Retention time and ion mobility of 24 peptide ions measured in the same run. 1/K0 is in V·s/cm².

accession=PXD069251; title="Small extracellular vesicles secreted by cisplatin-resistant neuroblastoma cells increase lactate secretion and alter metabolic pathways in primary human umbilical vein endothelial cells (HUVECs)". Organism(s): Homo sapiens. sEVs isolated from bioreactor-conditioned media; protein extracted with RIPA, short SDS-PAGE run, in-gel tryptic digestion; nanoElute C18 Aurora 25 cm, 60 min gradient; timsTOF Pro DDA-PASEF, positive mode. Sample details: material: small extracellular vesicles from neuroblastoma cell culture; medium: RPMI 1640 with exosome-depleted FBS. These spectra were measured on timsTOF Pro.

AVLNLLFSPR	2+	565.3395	45.0	0.956
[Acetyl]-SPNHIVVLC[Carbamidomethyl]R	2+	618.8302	21.3	0.933
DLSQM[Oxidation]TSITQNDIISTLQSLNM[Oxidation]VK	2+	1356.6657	55.9	1.374
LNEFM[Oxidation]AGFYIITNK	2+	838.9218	44.8	1.070
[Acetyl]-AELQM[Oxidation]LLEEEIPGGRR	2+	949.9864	53.5	1.163
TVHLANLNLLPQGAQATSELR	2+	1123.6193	39.1	1.251
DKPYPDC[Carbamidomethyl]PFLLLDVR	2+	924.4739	47.2	1.140
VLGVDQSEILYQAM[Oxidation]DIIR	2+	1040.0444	50.5	1.202
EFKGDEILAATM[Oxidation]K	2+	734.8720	25.6	0.995
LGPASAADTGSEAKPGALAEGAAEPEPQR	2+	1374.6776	23.8	1.317
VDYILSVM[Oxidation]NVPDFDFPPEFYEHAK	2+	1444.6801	53.5	1.388
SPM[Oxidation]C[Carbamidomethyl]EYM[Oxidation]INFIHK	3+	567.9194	27.2	0.818
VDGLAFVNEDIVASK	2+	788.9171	40.7	1.054
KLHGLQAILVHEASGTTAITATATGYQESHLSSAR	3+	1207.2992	34.8	1.357
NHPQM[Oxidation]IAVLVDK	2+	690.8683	19.7	1.016
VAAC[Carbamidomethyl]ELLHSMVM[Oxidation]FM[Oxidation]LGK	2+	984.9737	46.7	1.212
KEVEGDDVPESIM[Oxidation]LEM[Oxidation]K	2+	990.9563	24.9	1.126
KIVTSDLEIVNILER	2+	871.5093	44.8	1.104
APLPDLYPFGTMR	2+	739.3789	46.2	1.008
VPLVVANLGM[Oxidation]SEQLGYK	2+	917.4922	39.4	1.131
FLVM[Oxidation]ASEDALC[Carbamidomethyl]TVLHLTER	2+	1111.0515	53.6	1.372
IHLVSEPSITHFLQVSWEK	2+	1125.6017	44.3	1.268
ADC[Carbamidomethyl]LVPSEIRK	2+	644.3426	19.4	0.958
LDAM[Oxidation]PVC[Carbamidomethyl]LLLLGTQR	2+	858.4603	48.8	1.098